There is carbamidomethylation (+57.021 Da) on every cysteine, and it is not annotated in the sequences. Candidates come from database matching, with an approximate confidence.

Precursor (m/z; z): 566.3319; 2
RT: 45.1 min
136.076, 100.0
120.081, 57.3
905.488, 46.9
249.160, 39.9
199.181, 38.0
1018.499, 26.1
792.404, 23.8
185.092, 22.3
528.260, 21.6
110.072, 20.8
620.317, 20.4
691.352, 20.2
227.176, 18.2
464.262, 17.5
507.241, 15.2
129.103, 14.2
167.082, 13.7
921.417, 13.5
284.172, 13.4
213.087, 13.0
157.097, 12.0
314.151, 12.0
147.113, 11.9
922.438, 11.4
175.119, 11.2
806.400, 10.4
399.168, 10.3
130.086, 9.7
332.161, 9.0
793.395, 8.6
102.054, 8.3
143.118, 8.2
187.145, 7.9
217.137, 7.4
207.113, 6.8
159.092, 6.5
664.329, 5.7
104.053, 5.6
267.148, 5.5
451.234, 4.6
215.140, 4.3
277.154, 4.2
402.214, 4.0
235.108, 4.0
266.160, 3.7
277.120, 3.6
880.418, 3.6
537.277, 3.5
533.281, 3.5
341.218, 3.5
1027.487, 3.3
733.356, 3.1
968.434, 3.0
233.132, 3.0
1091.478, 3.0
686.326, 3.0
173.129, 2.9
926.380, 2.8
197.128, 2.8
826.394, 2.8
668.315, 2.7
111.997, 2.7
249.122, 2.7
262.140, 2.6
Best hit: LIITASGGPFR
Probability correct: 65%
Other possibilities: IIITASGGPFR, probability 30%
Leucine and isoleucine cannot be told apart here.
Precursor neutral mass: 1130.649 Da
Peak assignments, assuming the first:
175.119,y1
533.281,y5
267.148,y5^2+
620.317,y6
691.352,y7
792.404,y8
905.488,y9
227.176,b2
402.214,y3-17
199.181,a2
120.081,Imm-F

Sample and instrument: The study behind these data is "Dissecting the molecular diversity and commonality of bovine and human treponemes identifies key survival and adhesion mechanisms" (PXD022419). Cell pellets lysed in SDS/DTT with heating and sonication, FASP digestion with trypsin, desalted; nanoLC on a 50 cm C18 column with a 90 min gradient; Q Exactive data-dependent top-10 HCD. The sample: organism: Treponema pedis; material: cell pellet. Proteins were cut into peptides with trypsin. Mass spectrometer: Q Exactive.